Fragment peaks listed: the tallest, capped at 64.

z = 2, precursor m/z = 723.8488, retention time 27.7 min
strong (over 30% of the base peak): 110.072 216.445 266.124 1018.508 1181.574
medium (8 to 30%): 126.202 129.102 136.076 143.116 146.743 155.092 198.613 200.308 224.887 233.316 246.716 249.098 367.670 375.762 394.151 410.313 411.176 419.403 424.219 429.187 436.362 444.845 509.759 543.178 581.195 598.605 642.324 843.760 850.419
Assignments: {"424.219": "y4", "642.324": "y6", "850.419": "y8", "1018.508": "y10", "509.759": "y10++", "1181.574": "y11", "266.124": "b2", "429.187": "b3", "367.670": "b6++", "129.102": "y1-H2O", "249.098": "b2-NH3", "411.176": "b3-H2O", "110.072": "immonium H", "136.076": "immonium Y"}
First choice: HQYPAHAAFGGYK - 0.99
Modified residues: none
Elemental formula: C68H91N19O17
Calculated mass: 1445.6840 Da
Error: -0.7 ppm
Explained intensity: 55%
Bond coverage: 6 of 12
Precursor neutral mass: 1445.683 Da
Cleavage: one end was not made by the enzyme
Order not fixed by the main ion series: H1-Q2, P4-A5, A8-F9, G10-K13

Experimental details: Cleaved with trypsin. Instrument used: Q Exactive. Fragmentation used: HCD.